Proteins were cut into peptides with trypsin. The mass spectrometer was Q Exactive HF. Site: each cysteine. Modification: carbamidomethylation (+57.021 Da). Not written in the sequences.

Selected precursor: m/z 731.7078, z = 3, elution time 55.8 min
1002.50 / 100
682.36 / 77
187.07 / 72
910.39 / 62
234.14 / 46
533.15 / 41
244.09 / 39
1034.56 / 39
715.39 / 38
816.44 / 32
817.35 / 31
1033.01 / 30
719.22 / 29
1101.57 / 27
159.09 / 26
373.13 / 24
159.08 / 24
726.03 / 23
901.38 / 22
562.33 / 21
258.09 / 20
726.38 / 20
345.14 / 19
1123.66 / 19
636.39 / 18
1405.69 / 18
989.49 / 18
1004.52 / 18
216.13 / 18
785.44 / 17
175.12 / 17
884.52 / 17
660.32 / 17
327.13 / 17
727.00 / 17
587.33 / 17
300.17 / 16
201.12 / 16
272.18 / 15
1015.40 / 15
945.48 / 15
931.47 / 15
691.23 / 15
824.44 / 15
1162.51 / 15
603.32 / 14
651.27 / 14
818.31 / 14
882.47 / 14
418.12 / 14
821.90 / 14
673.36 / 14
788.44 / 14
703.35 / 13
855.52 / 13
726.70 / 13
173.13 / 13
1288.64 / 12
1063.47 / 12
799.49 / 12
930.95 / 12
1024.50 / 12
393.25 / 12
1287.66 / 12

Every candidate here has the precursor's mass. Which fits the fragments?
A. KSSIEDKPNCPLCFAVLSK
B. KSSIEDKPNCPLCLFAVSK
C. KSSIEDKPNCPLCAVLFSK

B (KSSIEDKPNCPLCLFAVSK).

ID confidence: confident
Annotation: y2 at 234.14, y7 at 824.44, y9 at 1034.56, y12 at 1405.69, y12++ at 703.35, y17++ at 989.49, y18++ at 1033.01, b2 at 216.13, b6 at 660.32, b14++ at 821.90, b16++ at 930.95, y18-NH3++ at 1024.50, precursor-NH3+++ at 726.03
Probably mixed in: ADGEPCCDWVGETGAGHFVK (3+, m/z 731.31): b2 at 187.07, b3 at 244.09, b4 at 373.13, y3 at 393.25, y5 at 587.33, y7 at 715.39, y8 at 816.44, y9 at 945.48, y10 at 1002.50, y11 at 1101.57